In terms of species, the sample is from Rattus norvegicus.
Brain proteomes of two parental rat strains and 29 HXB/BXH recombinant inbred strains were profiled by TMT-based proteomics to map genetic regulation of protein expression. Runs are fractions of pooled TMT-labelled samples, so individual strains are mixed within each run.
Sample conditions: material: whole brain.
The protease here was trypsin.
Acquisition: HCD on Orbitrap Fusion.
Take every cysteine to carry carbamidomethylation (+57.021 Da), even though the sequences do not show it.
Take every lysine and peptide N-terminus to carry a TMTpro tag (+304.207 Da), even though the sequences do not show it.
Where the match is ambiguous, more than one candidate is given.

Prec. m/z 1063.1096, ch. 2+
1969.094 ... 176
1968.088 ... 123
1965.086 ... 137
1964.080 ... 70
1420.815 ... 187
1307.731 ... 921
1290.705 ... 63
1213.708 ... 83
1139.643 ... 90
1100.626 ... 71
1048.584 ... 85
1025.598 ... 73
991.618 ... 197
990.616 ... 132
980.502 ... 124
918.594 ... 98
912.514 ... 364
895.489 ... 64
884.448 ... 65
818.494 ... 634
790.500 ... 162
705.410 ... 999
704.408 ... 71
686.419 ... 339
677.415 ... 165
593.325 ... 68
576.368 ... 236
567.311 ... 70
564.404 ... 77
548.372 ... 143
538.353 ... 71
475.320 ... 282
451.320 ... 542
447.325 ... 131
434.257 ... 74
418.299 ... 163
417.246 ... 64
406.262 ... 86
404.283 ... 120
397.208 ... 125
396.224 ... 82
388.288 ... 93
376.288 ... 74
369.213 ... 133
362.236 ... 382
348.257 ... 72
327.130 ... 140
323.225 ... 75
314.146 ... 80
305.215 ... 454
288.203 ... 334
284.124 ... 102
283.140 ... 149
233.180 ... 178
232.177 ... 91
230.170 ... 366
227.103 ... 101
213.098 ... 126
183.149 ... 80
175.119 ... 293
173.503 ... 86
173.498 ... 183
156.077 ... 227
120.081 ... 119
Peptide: GLTEIPANLPEGIVEIR, firm
Modified residues: only the fixed ones; Theoretical neutral mass: 2124.2115 Da; Error: -3.2 ppm; Backbone bonds with an ion: 12 of 16; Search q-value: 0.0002; Protein: Slit homolog 3 protein (Slit3, O88280); Taxon: Rattus norvegicus; Stretches of unproven order: P6-A7, P10-E11, G12-V14
What each peak is: 705.410 b4; 1307.731 y12; 818.494 b5; 305.215 intact tag; 362.236 b1; 912.514 y8; 686.419 y6; 288.203 y2; 175.119 y1; 475.320 b2; 576.368 b3; 1420.815 y13; 677.415 a4; 790.500 a5; 283.140 PAN internal; 548.372 a3; 447.325 a2; 397.208 LPEG internal; 284.124 PEG internal; 227.103 PE internal; 1139.643 y10; 1213.708 b9; 396.224 IPAN internal; 1025.598 y9; 1100.626 b8; 895.489 y8-NH3; 417.246 y3; 1290.705 y12-NH3